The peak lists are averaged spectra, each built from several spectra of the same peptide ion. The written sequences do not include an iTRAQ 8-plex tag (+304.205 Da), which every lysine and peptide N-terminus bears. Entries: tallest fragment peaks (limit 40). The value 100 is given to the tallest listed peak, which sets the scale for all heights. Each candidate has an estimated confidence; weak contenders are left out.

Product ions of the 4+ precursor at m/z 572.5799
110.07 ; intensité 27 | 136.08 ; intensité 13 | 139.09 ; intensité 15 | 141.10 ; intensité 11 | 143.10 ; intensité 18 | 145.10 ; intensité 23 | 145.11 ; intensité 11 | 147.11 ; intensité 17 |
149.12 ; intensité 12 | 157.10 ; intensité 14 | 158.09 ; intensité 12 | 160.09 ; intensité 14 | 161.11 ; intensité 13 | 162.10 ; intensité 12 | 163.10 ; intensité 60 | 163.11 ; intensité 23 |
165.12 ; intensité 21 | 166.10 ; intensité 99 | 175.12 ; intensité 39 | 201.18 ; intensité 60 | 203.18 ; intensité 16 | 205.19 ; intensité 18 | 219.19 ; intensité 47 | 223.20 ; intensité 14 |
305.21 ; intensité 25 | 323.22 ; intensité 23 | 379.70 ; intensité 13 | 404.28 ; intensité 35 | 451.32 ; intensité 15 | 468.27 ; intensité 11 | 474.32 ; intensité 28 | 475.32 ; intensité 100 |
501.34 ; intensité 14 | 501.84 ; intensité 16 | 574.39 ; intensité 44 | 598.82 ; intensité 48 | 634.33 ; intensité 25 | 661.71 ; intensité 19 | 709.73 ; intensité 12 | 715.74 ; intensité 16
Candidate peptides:
1. YRLGETGDAIAKQTR	90%
Modified residues: only the fixed ones | Share of listed intensity explained: 16% | Backbone bonds with an ion: 4 of 14 | Protein: Uncharacterized protein YqjD (yqjD, P64581) | Protein positions: 52-66 | Organism: Escherichia coli | Residues whose order the peaks leave open: R2-D8, I10-T14
Identified fragments: 598.82 [b8²⁺]; 175.12 [y1]; 305.21 [cleaved tag]; 634.33 [b9²⁺]; 136.08 [imm Y]; 158.09 [y1-NH3]; 468.27 [b1]

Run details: The material is from Escherichia coli. Fragmentation = HCD.